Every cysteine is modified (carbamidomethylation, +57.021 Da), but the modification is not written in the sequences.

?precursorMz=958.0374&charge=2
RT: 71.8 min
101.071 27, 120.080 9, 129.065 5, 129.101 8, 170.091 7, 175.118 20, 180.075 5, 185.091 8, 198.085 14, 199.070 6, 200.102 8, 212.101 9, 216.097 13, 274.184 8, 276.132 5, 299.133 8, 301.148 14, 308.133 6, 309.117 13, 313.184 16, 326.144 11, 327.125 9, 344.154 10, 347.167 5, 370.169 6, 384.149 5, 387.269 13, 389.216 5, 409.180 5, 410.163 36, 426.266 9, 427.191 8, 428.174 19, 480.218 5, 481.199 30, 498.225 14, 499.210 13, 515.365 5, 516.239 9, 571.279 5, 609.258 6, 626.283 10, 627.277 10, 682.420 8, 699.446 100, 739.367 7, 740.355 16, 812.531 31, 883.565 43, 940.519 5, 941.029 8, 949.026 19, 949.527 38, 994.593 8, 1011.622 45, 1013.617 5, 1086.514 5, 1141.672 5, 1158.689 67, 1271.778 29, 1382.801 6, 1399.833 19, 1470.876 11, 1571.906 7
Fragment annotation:
a1 101.07
imm F 120.08
y1 175.12
internal PS 185.09
b2-H2O 198.09
b2-NH3 199.07
internal AQ 200.10
b2 216.10
y2 274.18
internal FQ 276.13
internal QTA 301.15
internal AQL 313.18
b3-H2O 326.14
b3-NH3 327.13
b3 344.15
internal FQA 347.17
y3 387.27
internal QLF 389.22
internal LPSK 426.27
b4-H2O 427.19
b4-NH3 428.17
b5-H2O 498.23
b5-NH3 499.21
y4 515.37
b5 516.24
b6-H2O 626.28
b6-NH3 627.28
y6-NH3 682.42
y6 699.45
b7-H2O 739.37
b7-NH3 740.36
y7 812.53
y8 883.57
prec-H2O²⁺ 949.03
prec-NH3²⁺ 949.53
y9-NH3 994.59
y9 1011.62
b10-NH3 1086.51
y10-NH3 1141.67
y10 1158.69
y11 1271.78
y12-NH3 1382.80
y12 1399.83
y13 1470.88
y14 1571.91
Putative peptide: QSQTAQLFQALPSKLVR (prob. 99%)
Formula: C85H143N25O25; Mass error: -4.4 ppm; Explained intensity: 81%; Cleavages seen: 14 of 16; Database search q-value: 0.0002; Source protein: Large ribosomal subunit protein uL10 (rplJ, P41103); Protein positions: 144-160; Precursor neutral mass: 1914.060 Da; Order not fixed by the main ion series: Q1-S2, P12-S13

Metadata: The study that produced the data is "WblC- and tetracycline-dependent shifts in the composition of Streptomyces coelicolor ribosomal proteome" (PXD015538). Organism: Streptomyces coelicolor A3(2). The sample: strain: A3(2); material: 70S ribosome fraction; genotype: wild type; treatment: untreated. Enzyme used for proteolysis: trypsin. For these measurements the instrument was Q Exactive and fragmentation was done by HCD.